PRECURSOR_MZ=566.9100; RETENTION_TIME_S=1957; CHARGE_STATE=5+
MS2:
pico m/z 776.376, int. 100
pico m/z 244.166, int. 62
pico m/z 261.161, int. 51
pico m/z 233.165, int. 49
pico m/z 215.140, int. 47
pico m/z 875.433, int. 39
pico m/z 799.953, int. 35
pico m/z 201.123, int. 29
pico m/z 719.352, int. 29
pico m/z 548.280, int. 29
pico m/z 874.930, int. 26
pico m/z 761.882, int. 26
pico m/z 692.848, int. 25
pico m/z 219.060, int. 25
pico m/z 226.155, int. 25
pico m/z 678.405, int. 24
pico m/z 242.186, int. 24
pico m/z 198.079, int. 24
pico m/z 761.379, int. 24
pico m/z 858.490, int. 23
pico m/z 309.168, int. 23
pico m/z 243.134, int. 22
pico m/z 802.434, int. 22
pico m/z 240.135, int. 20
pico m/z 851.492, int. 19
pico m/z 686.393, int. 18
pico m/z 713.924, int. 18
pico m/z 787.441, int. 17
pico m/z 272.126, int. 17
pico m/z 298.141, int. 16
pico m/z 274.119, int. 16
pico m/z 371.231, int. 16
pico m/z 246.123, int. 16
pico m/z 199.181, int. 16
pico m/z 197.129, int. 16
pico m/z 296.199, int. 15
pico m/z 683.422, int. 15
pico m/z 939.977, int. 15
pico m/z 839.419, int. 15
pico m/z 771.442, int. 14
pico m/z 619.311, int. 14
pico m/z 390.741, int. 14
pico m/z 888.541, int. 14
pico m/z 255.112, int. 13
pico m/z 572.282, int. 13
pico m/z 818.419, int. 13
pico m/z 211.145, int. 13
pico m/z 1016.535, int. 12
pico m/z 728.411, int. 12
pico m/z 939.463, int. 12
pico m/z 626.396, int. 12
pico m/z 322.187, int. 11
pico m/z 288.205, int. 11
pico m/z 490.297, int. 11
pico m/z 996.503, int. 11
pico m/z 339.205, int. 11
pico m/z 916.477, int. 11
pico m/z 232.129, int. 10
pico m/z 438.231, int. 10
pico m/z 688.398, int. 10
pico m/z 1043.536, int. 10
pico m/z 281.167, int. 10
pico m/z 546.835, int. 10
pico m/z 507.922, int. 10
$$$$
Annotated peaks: 244.166 y2 +PK, 1043.536 y8, 619.311 y10++ +GH, 692.848 y11++ +F, 761.379 y12++ +H, 507.922 y12+++, 839.419 y14++ +GV, 939.463 y16++ +EA, 226.155 y2-H2O, 339.205 b4-H2O, 761.882 y12++ 13C
Proposed peptide: GVVTIKELLEAGVHFGHQTNRWNPK (fairly confident)
Modified residues: none
Molecular formula: C128H200N38O35
Precursor error: +3.5 ppm
Matched intensity: 17%
Cleavages seen: 7 of 24
Species: Nitrospira moscoviensis
Measured neutral mass: 2829.514 Da
Order not fixed by the main ion series: G1-L9, E10-A11, G12-V13, G16-H17, Q18-N23, P24-K25

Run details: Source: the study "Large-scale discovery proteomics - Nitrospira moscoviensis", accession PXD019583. In terms of species, the sample is from Nitrospira moscoviensis. Recorded for this sample: strain: M-1; genome: NZ_CP011801.1; material: cells; medium: NOB mineral salts medium with nitrite; setting: membrane bioreactor, steady state; extract: membrane protein fraction (DDM solubilised). Proteolysis: trypsin. The instrument in this experiment was Q Exactive.